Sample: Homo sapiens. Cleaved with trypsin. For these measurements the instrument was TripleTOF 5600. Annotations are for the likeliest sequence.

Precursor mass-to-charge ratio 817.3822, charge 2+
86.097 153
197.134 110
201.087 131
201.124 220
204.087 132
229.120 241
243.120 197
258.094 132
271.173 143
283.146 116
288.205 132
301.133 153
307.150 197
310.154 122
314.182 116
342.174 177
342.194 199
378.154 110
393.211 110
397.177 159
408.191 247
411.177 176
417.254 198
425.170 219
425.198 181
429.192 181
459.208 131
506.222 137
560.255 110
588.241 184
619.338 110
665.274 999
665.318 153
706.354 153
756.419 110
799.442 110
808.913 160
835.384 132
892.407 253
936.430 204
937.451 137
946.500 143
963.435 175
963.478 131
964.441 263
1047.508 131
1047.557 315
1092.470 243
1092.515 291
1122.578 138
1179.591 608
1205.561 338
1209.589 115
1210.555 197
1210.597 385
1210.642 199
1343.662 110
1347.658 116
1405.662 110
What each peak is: [(86.10, "immonium L/I"), (201.12, "a2"), (229.12, "b2"), (408.19, "y3"), (429.19, "b4"), (665.27, "y5"), (892.41, "y7"), (963.44, "y8"), (1092.47, "y9"), (1205.56, "y10"), (1405.66, "y12")]
Sequences that fit:
1. EVAELEANLPC[Carbamidomethyl]TC[Carbamidomethyl]K: 0.99
Modified residues: carbamidomethylation on C11 and carbamidomethylation on C13; Formula: C67H112N18O25S2; Theoretical neutral mass: 1632.7487 Da; Mass error: +0.7 ppm; Explained intensity: 28%; Cleavages seen: 7 of 13; Species: Homo sapiens; Precursor neutral mass: 1632.750 Da